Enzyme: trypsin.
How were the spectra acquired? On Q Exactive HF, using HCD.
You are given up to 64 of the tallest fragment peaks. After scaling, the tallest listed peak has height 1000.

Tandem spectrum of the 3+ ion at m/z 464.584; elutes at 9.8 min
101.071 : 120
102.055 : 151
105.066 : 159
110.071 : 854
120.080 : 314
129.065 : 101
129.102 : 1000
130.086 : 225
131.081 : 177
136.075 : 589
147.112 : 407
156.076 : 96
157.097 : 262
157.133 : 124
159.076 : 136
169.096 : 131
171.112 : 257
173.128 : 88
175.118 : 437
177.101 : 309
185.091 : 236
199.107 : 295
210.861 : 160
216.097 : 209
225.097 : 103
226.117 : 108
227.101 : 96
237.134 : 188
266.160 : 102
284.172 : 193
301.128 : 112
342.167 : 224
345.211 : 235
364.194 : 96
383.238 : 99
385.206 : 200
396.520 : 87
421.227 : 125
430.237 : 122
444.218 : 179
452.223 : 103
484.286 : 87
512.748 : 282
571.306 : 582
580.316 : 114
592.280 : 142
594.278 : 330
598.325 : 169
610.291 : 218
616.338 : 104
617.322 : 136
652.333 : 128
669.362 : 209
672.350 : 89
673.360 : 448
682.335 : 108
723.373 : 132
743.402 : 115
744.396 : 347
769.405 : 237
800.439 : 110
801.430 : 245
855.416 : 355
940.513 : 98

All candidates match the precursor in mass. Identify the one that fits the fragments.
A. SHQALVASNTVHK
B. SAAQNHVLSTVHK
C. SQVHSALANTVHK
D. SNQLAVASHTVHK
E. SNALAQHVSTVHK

Answer C: SQVHSALANTVHK.

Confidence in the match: high
Fragment assignments: 147.112 y1, 284.172 y2, 383.238 y3, 484.286 y4, 598.325 y5, 669.362 y6, 940.513 y9, 216.097 b2, 452.223 b4, 610.291 b6, 723.373 b7, 129.102 y1-H2O, 130.086 y1-NH3, 266.160 y2-H2O, 580.316 y5-H2O, 652.333 y6-NH3, 592.280 b6-H2O, 101.071 immonium Q, 110.071 immonium H